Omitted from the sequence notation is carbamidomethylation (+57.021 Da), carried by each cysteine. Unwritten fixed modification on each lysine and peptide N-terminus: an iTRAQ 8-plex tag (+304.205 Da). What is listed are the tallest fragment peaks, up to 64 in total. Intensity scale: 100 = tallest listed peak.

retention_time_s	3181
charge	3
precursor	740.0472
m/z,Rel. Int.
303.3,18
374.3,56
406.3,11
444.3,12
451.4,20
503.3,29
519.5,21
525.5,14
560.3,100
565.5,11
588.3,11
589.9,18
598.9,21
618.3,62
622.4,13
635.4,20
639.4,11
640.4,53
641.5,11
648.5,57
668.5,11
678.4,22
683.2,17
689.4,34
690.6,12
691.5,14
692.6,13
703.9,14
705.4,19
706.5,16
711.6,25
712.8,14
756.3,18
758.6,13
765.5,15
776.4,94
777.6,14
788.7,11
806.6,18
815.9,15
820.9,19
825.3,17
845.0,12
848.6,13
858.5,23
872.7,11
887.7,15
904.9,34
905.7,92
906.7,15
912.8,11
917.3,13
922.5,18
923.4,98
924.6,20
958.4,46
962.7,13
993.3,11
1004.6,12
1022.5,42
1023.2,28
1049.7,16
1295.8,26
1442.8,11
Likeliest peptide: TLVSTVGSM(+15.99)VFSEGEAQR (very high)
PTMs: oxidation on M9
Molecular formula: C87[13C]7H156N25[15N]O33S
Calculated mass: 2217.1254 Da
Share of listed intensity explained: 64%
Bonds covered: 16 of 17
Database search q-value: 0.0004
From protein: Ribosome-binding protein 1 (Rrbp1, F1M853)
Position in protein: 702-719
Precursor neutral mass: 2217.120 Da
Peaks accounted for: 303.3 is y2+; 374.3 is y3+; 406.3 is b1+; 503.3 is y4+; 519.5 is b2+; 560.3 is y5+; 589.9 is b9-H2O++; 598.9 is b9++; 618.3 is b3+; 639.4 is b10-H2O++; 648.5 is b10++; 689.4 is y6+; 690.6 is y6+ 13C; 705.4 is b4+; 765.5 is b12++; 776.4 is y7+; 806.6 is b5+; 858.5 is b14++; 887.7 is b6-H2O+; 905.7 is b6+; 906.7 is b6+ 13C; 923.4 is y8+; 924.6 is y8+ 13C; 958.4 is b16++; 962.7 is b7+; 1022.5 is y9+ or b17++; 1049.7 is b8+; 1295.8 is b10+; 1442.8 is b11+

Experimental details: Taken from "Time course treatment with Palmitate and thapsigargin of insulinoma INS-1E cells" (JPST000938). In terms of species, the sample is from Rattus rattus. Sample details: material: INS-1E insulinoma cells; strain: INS-1E. Peptides were produced with trypsin as the protease. Fragment spectra were generated by CID and measured on LTQ Orbitrap Velos. MS2 resolution: low (0.5 m/z tolerance).